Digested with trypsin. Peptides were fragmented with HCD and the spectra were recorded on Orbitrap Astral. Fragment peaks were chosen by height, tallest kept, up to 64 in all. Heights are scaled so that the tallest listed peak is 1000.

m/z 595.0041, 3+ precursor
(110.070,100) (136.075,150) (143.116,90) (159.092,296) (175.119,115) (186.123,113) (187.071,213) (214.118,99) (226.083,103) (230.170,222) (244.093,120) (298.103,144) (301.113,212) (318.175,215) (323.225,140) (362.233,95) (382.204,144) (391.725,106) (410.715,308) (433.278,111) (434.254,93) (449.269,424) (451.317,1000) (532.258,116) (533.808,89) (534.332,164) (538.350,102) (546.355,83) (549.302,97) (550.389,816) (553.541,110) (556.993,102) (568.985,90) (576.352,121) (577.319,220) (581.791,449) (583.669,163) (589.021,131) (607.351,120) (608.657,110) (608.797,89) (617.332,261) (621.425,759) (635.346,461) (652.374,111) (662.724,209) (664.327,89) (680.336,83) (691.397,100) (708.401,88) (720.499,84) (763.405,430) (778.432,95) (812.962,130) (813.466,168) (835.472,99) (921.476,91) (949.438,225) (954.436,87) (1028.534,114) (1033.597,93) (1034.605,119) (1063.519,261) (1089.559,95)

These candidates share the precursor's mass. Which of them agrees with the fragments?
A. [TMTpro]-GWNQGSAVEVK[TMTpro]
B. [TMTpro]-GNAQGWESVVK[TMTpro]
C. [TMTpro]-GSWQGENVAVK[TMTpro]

The answer is C.

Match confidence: near certain, 99%
Interpreted peaks:
mz,ion
451.317,y1
550.389,y2
621.425,y3
635.346,b3
763.405,b4
449.269,b2
159.092,immonium W
1063.519,b7
617.332,b3-H2O
187.071,int(GE)
301.113,int(GEN)
244.093,int(EN)
607.351,a3
186.123,int(NV-CO)
226.083,int(EN-H2O)
214.118,int(NV)
362.233,b1
720.499,y4